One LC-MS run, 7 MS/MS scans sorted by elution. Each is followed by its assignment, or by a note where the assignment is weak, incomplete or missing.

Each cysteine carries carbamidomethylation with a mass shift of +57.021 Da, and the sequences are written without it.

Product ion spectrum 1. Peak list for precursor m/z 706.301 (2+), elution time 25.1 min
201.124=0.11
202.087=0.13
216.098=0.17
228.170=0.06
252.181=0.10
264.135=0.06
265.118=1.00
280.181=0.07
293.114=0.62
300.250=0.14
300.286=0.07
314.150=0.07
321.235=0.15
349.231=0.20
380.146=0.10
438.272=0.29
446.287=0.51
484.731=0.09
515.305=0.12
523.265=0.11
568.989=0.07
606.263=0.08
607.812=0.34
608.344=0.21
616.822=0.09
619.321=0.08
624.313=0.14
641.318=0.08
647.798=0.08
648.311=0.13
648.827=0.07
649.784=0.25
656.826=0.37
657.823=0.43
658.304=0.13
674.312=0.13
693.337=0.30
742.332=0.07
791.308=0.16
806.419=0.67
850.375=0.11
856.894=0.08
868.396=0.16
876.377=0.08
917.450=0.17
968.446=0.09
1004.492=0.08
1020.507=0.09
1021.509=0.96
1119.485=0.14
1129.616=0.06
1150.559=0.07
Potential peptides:
- YESQLS[Phospho]TNEEK[Label:2H(4)]: confident
Formula: C55H83[2H]4N14O27P | Intensity explained: 44% | Protein match: Zinc transporter ZIP6 (SLC39A6, Q13433) | Position in protein: 473-483
Fragment assignments:
216.098  SQ internal
265.118  a2
280.181  y2
293.114  b2
380.146  b3
523.265  y4
624.313  y5
693.337  y6-H3PO4
791.308  y6
806.419  y7-H3PO4
1021.509  y9-H3PO4
1119.485  y9
1150.559  y10-H3PO4

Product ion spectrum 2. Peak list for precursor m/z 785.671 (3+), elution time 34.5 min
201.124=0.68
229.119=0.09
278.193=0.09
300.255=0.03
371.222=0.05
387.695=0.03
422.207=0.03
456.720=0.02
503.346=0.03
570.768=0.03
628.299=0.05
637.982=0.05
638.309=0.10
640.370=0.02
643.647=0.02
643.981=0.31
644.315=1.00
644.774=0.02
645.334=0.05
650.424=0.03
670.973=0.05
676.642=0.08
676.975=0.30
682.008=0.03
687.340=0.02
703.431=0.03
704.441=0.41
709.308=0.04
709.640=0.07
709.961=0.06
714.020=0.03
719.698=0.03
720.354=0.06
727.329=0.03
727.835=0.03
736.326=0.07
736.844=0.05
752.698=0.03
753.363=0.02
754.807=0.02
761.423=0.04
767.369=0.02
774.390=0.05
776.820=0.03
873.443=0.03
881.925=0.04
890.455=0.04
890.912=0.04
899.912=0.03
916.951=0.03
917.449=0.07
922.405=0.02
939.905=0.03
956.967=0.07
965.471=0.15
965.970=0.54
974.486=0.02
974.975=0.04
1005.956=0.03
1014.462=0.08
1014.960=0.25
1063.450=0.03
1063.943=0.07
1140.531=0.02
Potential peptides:
- DLPAQR[Label:13C(6)]GEES[Phospho]S[Phospho]EEEEK[Label:2H(4)]GYK[Label:2H(4)]: leaning
Fragment assignments:
201.124  a2
229.119  b2
371.222  y3
503.346  y4
645.334  PAQR[Label:13C(6)]GE internal
761.423  y6
873.443  b8
890.455  y7
1014.960  y17-H3PO4++
1063.943  y17++

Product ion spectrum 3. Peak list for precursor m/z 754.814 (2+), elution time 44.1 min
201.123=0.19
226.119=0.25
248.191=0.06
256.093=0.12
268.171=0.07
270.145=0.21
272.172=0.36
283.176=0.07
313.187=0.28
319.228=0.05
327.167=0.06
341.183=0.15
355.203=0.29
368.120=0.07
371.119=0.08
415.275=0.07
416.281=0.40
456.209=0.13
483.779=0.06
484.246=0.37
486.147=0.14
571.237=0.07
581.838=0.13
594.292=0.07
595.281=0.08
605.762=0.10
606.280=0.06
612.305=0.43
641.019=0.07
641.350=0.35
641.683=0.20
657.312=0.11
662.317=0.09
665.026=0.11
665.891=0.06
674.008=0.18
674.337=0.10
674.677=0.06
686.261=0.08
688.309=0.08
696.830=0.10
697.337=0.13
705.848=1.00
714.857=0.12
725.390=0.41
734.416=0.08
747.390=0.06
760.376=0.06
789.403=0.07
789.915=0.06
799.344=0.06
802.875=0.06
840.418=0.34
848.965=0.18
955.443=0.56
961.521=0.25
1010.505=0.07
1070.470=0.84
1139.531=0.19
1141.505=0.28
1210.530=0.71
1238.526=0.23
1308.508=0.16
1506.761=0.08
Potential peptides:
- SIS[Phospho]ADDDLQESSR[Label:13C(6)]: confident
Formula: C49[13C]6H92N17O30P | Intensity explained: 47% | Protein match: Negative elongation factor E (NELFE, P18615) | Position in protein: 113-125
Fragment assignments:
201.123  b2
268.171  y2
270.145  b3-H3PO4
341.183  b4-H3PO4
355.203  y3
368.120  b3
456.209  b5-H3PO4
484.246  y4
571.237  b6-H3PO4
594.292  y5-H2O
595.281  y5-NH3
605.762  y11-H3PO4++
612.305  y5
686.261  b7-H3PO4
725.390  y6
799.344  b8-H3PO4
840.418  y7
955.443  y8
1070.470  y9
1141.505  y10
1210.530  y11-H3PO4
1308.508  y11

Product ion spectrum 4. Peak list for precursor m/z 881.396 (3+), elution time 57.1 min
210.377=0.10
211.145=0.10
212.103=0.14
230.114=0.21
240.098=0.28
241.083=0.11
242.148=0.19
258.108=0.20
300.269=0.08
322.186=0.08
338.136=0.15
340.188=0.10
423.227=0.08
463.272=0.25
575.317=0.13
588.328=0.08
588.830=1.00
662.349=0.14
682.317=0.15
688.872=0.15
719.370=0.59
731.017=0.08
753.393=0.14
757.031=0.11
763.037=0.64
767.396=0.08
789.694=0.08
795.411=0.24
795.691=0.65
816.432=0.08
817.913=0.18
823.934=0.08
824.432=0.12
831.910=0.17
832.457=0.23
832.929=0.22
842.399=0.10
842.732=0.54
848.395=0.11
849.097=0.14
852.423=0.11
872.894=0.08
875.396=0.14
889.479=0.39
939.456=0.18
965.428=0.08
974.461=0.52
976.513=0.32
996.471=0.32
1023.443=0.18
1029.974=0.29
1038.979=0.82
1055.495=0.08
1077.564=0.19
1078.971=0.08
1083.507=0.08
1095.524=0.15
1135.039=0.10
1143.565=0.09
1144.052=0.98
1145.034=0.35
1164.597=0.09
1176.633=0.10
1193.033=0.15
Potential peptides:
- QEPIES[Phospho]DEEEAEPPR[Label:13C(6)]EVEPGQR[Label:13C(6)]: fairly confident
Formula: C93[13C]12H165N30O47P | Intensity explained: 46% | Protein match: Histone deacetylase 4 (HDAC4, P56524) | Position in protein: 560-581
Fragment assignments:
211.145  PI internal
230.114  a2
240.098  b2-H2O
241.083  b2-NH3
258.108  b2
338.136  b3-NH3
340.188  EPI internal
463.272  y4
588.830  y10++
688.872  y12++
753.393  y13++
795.691  y20+++
817.913  y14++
875.396  precursor-H2O+++
974.461  y17-H3PO4++
1023.443  y17++
1038.979  y18-H3PO4++
1078.971  y18-H2O++
1095.524  y19-H3PO4++
1144.052  y20-H3PO4++
1193.033  y20++

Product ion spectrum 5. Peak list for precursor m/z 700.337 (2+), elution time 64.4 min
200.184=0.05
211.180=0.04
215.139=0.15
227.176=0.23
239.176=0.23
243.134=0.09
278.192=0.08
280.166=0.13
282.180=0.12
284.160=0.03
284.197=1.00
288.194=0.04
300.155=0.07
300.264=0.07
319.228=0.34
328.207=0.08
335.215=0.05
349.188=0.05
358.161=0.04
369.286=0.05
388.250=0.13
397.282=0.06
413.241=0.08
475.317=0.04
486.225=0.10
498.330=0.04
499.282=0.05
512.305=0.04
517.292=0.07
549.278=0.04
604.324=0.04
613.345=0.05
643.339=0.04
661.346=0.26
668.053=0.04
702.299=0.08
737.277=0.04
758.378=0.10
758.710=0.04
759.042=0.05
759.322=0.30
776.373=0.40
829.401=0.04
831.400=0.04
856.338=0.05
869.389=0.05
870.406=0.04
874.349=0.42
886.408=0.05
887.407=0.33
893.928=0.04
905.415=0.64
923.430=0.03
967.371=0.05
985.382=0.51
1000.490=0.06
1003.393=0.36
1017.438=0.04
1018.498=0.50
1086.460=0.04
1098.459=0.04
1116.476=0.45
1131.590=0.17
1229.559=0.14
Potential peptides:
- GILLEDGSES[Phospho]PAK[Label:2H(4)]: confident
Formula: C56H91[2H]4N14O25P | Intensity explained: 73% | Protein match: Retinoblastoma-like protein 2 (RBL2, Q08999) | Position in protein: 1103-1115
Fragment assignments:
215.139  LE-CO internal
227.176  IL internal
243.134  LE internal
284.197  b3
319.228  y3
358.161  LED internal
369.286  a4
388.250  y4-H3PO4
397.282  b4
486.225  y4
517.292  y5-H3PO4
604.324  y6-H3PO4
661.346  y7-H3PO4
702.299  y6
759.322  y7
776.373  y8-H3PO4
856.338  y8-H2O
874.349  y8
905.415  y9-H3PO4
985.382  y9-H2O
1003.393  y9
1018.498  y10-H3PO4
1098.459  y10-H2O
1116.476  y10
1131.590  y11-H3PO4
1229.559  y11

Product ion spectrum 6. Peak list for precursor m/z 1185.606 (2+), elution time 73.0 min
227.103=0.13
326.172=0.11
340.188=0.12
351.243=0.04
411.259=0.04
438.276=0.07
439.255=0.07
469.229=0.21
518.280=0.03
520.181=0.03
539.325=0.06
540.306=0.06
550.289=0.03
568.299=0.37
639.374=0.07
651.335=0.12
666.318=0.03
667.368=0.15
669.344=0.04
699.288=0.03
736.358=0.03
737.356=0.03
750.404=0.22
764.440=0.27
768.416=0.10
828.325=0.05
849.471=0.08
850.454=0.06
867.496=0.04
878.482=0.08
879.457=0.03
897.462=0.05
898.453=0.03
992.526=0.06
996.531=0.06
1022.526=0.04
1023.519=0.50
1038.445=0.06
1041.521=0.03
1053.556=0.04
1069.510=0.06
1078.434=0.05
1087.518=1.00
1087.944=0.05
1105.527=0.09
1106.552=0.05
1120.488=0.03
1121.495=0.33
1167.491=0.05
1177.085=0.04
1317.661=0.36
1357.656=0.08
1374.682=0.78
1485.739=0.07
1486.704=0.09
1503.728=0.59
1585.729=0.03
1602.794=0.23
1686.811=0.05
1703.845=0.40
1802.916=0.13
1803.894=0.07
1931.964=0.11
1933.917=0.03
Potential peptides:
- VPEIEVTVEGPNNNNPQTSAVR[Label:13C(6)]: confident
Formula: C93[13C]6H162N30O37 | Intensity explained: 65% | Protein match: General transcription factor II-I (GTF2I, P78347) | Position in protein: 681-702
Fragment assignments:
227.103  PE internal
326.172  b3
340.188  PEI internal
351.243  y3
411.259  a4
438.276  y4
439.255  b4
469.229  PEIE internal
539.325  y5
540.306  a5
550.289  b5-H2O
568.299  b5
639.374  a6
667.368  b6
669.344  PEIEVT internal
750.404  b7-H2O
764.440  y7
768.416  b7
849.471  b8-H2O
867.496  b8
878.482  y8
992.526  y9
996.531  b9
1053.556  b10
1106.552  y10
1177.085  precursor-NH3++
1317.661  y12
1357.656  y13-NH3
1374.682  y13
1485.739  y14-H2O
1486.704  y14-NH3
1503.728  y14
1602.794  y15
1686.811  b16-NH3
1703.845  b16
1802.916  y17
1931.964  y18

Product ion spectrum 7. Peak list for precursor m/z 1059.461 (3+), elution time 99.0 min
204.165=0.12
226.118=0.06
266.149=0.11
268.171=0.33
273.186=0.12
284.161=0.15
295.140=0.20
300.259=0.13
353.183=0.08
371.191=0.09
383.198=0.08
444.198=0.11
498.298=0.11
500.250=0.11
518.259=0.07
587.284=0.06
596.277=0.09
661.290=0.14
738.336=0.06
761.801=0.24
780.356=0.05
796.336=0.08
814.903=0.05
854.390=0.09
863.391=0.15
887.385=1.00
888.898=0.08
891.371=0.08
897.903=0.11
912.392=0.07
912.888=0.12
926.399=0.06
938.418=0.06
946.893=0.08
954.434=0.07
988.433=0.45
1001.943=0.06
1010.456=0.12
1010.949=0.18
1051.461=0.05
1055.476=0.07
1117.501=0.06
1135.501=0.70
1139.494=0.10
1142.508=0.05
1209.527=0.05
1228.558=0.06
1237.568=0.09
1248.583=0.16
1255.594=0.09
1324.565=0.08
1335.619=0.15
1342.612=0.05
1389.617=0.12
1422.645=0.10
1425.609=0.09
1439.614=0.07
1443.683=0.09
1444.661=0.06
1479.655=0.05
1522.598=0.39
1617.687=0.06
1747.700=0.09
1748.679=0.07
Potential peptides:
- SPVSFSPTDHSLSTSS[Phospho]GSSIFTPEYDDSR[Label:13C(6)]: tentative
- SPVSFSPTDHSLSTS[Phospho]SGSSIFTPEYDDSR[Label:13C(6)]: tentative
- SPVSFSPTDHSLST[Phospho]SSGSSIFTPEYDDSR[Label:13C(6)]: doubtful
Protein match: Mitogen-activated protein kinase kinase kinase 2 (MAP3K2, Q9Y2U5) | Position in protein: 297-325
Fragment assignments for the first candidate:
266.149  b3-H2O
268.171  y2
284.161  b3
353.183  b4-H2O
371.191  b4
383.198  y3
444.198  y7++
500.250  b5-H2O
518.259  b5
587.284  b6-H2O
661.290  y5
887.385  y7
988.433  y8
1055.476  b10
1117.501  y9-H2O
1135.501  y9
1142.508  b11
1237.568  b12-H2O
1248.583  y10
1255.594  b12
1335.619  y11
1342.612  b13
1422.645  y12
1443.683  b14
1479.655  y13

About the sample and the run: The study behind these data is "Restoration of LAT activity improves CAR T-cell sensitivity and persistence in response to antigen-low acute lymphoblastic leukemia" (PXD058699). Taxon: Homo sapiens. Sample conditions: strain: Jurkat (CD22BBz CAR clone) co-incubated with NALM6; material: cells; time: 15 min co-incubation; extract: phosphopeptides (TiO2 and Fe-NTA enrichment); fraction: high pH fraction 5. Proteins were subjected to digestion with trypsin. The measurements used Q Exactive HF-X as the mass spectrometer and HCD for fragmentation.